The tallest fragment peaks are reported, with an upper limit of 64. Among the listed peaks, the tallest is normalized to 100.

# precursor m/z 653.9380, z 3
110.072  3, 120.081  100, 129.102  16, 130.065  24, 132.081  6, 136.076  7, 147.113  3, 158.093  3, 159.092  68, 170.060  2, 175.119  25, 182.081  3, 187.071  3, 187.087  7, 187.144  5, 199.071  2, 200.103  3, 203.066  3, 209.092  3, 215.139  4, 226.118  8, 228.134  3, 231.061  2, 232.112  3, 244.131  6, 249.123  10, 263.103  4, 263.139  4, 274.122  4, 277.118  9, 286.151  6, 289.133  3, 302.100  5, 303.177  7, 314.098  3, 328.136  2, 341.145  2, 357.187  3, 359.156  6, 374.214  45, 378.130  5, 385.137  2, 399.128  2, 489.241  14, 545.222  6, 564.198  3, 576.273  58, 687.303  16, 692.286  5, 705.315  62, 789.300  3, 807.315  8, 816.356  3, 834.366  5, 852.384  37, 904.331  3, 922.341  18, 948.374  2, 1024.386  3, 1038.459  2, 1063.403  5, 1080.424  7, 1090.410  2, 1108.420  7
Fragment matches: y1 at 175.12; y2 at 303.18; y3 at 374.21; y4 at 489.24; y5 at 576.27; y6 at 705.32; y7 at 852.38; y8 at 1038.46; b2 at 244.13; b3 at 359.16; b5 at 545.22; b6 at 692.29; b7 at 807.32; b8 at 922.34; b9 at 1108.42; y1-NH3 at 158.09; y2-NH3 at 286.15; y3-NH3 at 357.19; y6-H2O at 687.30; y7-H2O at 834.37; b2-H2O at 226.12; b3-H2O at 341.15; b7-H2O at 789.30; b8-H2O at 904.33; b9-H2O at 1090.41; a9 at 1080.42; int GE at 187.07; int AQ at 200.10; int SD at 203.07; int DD at 231.06; int EF-CO at 249.12; int FD at 263.10; int EF at 277.12; int DGE at 302.10; int FDD at 378.13; immonium F at 120.08; immonium W at 159.09
Matches:
1. DKDGEFDDWFESDAQR, high, 99%
Molecular formula: C84H114N22O33
Calculated monoisotopic mass: 1958.7919 Da
Intensity explained: 82%
Bonds covered: 13 of 15
Protein's organism: Spodoptera frugiperda
Observed mass: 1958.792 Da
Residues the ladder does not order: D1-K2, G4-E5

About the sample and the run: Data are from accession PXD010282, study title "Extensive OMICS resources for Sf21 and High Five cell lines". The study covers Spodoptera frugiperda and Trichoplusia ni. Sample conditions: strain: Sf21; material: cells; extract: tryptic peptides, high pH reversed-phase prefractionated; method: MaxQuant Andromeda peak list, HCD FTMS. Enzyme: trypsin. The software merged each recognised isotope cluster into one peak at charge 1.